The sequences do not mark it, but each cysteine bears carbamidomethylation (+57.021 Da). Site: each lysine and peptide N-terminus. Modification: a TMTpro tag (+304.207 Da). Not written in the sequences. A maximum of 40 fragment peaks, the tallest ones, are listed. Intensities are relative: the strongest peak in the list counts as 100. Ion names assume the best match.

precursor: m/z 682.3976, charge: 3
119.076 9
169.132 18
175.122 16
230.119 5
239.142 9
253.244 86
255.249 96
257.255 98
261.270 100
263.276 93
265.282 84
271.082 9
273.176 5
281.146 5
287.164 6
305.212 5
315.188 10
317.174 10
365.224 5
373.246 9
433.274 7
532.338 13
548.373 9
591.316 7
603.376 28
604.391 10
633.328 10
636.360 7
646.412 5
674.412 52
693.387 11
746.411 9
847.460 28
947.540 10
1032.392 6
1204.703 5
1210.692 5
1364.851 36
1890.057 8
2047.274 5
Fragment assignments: 305.212 -> tag ion, 433.274 -> b2, 532.338 -> b3, 603.376 -> b4, 633.328 -> y5, 674.412 -> b5, 746.411 -> y6, 847.460 -> y7
Leading candidate: AGVAAPVTQVTLQTTQR
ID confidence: confident
Other candidates: nothing close
Modifications: only the fixed ones; Molecular formula: C82[13C]7H154N24[15N]2O28; Calculated mass: 2044.1601 Da; Error: +5.3 ppm

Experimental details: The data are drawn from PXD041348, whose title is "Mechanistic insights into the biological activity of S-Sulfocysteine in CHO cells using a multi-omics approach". The specimen is from Cricetulus griseus. Recorded for this sample: run type: fraction series; strain: CHO-K1 GS; material: cells; extract: tryptic peptides, high pH reversed-phase fraction; fraction: fraction 3. Enzymatic digestion was performed using trypsin. Recorded on timsTOF Pro.